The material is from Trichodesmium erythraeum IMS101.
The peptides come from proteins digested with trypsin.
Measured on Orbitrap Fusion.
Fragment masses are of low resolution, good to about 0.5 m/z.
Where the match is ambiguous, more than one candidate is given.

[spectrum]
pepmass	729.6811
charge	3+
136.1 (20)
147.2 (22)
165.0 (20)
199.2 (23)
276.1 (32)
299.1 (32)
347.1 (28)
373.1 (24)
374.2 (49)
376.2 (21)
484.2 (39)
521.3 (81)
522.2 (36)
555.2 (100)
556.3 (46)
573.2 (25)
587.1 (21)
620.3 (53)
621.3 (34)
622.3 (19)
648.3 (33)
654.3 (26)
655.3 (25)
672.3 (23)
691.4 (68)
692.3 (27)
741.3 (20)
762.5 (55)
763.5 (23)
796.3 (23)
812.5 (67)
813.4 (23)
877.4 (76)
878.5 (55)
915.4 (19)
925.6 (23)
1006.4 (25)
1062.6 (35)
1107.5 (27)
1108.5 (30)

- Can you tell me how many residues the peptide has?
  Peptide length = 21 residues.

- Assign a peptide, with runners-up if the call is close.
  EPFQAVSSSM[Oxidation]TEDAAVFGGLK
Assignment confidence: very strong

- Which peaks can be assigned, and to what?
  b5-H2O = 555.2 | y5 = 521.3 | y9 = 877.4 | y7 = 691.4 | y8 = 762.5 | y9+i = 878.5 | y6 = 620.3 | y4 = 374.2 | b5-H2O+i = 556.3 | b4-H2O = 484.2 | y5+i = 522.2 | y3-H2O = 299.1 | y11 = 1107.5 | y7+i = 692.3 | b6-H2O = 654.3 | y10 = 1006.4 | b5 = 573.2 | b6 = 672.3 | y8+i = 763.5 | y1 = 147.2 | b7-H2O = 741.3 | b9-H2O = 915.4

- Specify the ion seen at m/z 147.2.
  Ion y1 is the peak at m/z 147.2: the last residue (K), charge 1+.

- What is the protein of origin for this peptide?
  Nitrogenase molybdenum-iron protein beta chain (nifK, O84930), residues 108 to 128.

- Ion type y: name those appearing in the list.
  y1, y4, y5, y6, y7, y8, y9, y10 and y11.

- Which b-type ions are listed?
  b5 and b6.